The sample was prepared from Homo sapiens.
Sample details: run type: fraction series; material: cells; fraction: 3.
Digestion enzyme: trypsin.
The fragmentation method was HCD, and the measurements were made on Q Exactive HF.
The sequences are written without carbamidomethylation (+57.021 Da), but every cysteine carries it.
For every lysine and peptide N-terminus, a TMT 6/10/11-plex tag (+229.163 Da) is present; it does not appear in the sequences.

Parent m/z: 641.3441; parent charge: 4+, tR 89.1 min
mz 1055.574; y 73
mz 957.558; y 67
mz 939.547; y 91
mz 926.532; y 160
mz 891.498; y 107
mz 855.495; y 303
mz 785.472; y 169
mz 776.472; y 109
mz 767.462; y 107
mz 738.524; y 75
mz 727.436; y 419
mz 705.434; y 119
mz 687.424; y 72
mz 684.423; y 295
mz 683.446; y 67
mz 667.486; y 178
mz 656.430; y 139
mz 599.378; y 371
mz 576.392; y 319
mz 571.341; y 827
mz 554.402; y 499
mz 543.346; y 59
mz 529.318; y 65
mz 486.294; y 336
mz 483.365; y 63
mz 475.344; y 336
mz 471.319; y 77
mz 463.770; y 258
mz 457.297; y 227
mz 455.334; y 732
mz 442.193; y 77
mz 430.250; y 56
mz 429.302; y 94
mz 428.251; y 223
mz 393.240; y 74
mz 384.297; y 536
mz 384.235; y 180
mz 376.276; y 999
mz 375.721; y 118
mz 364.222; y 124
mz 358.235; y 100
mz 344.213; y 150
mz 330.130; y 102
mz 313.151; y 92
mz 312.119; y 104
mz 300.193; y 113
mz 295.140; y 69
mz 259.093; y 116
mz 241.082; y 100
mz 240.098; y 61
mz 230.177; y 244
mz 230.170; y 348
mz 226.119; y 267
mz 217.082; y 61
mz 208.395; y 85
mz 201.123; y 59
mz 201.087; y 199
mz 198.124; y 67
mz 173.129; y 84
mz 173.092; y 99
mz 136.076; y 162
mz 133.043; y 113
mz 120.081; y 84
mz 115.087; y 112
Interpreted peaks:
- y_1, 376.276
- y_2, 475.344
- y_3, 576.392
- y_4, 705.434
- y_5, 776.472
- y_6, 891.498
- b_2, 344.213
- b_3, 457.297
- b_4, 571.341
- b_5, 684.423
- b_6, 785.472
- b_8, 957.558
- y_4-H2O, 687.424
- b_6-H2O, 767.462
- b_8-H2O, 939.547
- a_3, 429.302
- a_4, 543.346
- a_5, 656.430
- internal PQS-H2O, 295.140
- internal PQS, 313.151
- internal PQSE, 442.193
- imm(C(cam)), 133.043
- tag ion, 230.170
Best candidate: GGINLTATCPQSELDAETVK - confident
Modifications: only the fixed ones; Error: +2.4 ppm; Bonds covered: 12 of 19; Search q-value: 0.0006; Organism: Homo sapiens; Neutral mass: 2561.347 Da; Stretches of unproven order: G1-G2, A7-T8, C9-L14